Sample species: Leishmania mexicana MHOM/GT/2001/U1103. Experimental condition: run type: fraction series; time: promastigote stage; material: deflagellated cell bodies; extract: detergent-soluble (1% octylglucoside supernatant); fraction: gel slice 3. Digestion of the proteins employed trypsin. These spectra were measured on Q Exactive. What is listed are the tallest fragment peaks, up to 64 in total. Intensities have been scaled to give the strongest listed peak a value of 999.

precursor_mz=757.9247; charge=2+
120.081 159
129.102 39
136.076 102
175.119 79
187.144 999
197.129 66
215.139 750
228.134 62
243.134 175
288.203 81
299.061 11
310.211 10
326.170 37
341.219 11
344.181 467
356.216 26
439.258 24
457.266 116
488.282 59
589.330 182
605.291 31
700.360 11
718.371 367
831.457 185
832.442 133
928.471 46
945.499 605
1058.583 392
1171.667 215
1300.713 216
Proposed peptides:
1. TLELLNIETAERI, confident
Molecular formula: C66H115N17O23; Theoretical neutral mass: 1513.8352 Da; Mass error: -0.2 ppm; Species: Leishmania mexicana; Order not shown by the fragments: T1-L2, A10-E11, R12-I13
Labelled peaks:
120.081 159 unassigned
129.102 39 unassigned
136.076 102 unassigned
175.119 79 unassigned
187.144 999 a2
197.129 66 b2-H2O
215.139 750 b2
228.134 62 int. LN
243.134 175 int. LE
288.203 81 y2
299.061 11 unassigned
310.211 10 unassigned
326.170 37 b3-H2O
341.219 11 int. LLN
344.181 467 b3
356.216 26 int. LEL
439.258 24 b4-H2O
457.266 116 b4
488.282 59 y4
589.330 182 y5
605.291 31 unassigned
700.360 11 y6-H2O
718.371 367 y6
831.457 185 y7
832.442 133 unassigned
928.471 46 y8-NH3
945.499 605 y8
1058.583 392 y9
1171.667 215 y10
1300.713 216 y11